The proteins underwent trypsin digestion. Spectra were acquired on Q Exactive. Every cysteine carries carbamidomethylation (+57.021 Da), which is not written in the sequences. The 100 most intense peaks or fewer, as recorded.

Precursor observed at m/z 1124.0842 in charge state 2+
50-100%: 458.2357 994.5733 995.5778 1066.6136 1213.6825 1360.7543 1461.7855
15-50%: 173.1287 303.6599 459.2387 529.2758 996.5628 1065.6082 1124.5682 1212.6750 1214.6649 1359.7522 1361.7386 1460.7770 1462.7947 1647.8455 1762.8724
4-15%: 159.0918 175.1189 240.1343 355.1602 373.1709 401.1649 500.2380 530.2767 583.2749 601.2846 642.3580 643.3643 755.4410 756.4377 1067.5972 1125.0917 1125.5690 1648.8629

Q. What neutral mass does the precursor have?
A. The calculation (m/z − 1.00728) × 2 returns 2246.154 Da.

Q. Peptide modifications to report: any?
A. No, none.

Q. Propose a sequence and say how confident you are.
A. TVGDLDWTFFAPAALIAPGER, 0.99

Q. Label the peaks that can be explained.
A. 159.0918 Imm-W; 173.1287 a2; 175.1189 y1; 240.1343 b3-H2O; 355.1602 b4-H2O; 373.1709 b4; 401.1649 int GDLD; 458.2357 y4; 459.2387 y4 isotope; 529.2758 y5; 530.2767 y5 isotope; 583.2749 b6-H2O; 601.2846 b6; 642.3580 y6; 755.4410 y7; 756.4377 y7 isotope; 994.5733 y10; 995.5778 y10 isotope; 1065.6082 y11; 1066.6136 y11 isotope; 1212.6750 y12; 1359.7522 y13; 1460.7770 y14